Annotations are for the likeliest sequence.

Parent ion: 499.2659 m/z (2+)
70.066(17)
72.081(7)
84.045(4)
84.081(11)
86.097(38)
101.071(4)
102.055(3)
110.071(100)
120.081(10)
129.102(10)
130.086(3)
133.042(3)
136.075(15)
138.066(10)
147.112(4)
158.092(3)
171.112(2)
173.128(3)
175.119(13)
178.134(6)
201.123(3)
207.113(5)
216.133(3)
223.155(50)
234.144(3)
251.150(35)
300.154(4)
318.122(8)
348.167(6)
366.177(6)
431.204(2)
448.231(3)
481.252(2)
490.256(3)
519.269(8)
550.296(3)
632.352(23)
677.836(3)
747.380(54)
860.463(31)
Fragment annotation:
110.071 → imm. H
747.380 → y6
223.155 → a2
86.097 → imm. L/I
251.150 → b2
860.463 → y7
632.352 → y5
175.119 → y1
519.269 → y4
318.122 → y2-NH3
366.177 → b3
348.167 → b3-H2O
300.154 → internal DLA
448.231 → y3
158.092 → y1-NH3
490.256 → parent-H2O²⁺
550.296 → b5
133.042 → imm. C(cam)
431.204 → y3-NH3
Candidate: HLDLALC[Carbamidomethyl]R 99%
Modifications: carbamidomethylation on C7 | Monoisotopic mass: 996.5175 Da | Precursor error: -0.2 ppm | Explained intensity: 75% | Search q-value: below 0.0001 | Source protein: Lamina-associated polypeptide 2, isoforms alpha/zeta (Tmpo, Q61033) | Residues: 563-570 | Organism: Mus musculus | Precursor neutral mass: 996.517 Da | Residues whose order the peaks leave open: L6-C7

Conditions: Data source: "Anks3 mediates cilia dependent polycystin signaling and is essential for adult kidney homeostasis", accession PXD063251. The sample under study is from Mus musculus. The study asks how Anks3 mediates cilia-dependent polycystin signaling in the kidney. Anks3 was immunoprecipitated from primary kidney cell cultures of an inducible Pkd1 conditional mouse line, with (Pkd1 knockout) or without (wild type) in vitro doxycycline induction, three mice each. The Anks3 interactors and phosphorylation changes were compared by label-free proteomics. Experimental condition: strain: Pkd1 flox/flox; Pax8rtTA; TetOCre; material: primary kidney cell culture; extract: anti-Anks3 immunoprecipitate, 75 kDa gel band. Digested with trypsin. Instrument = Q Exactive Plus.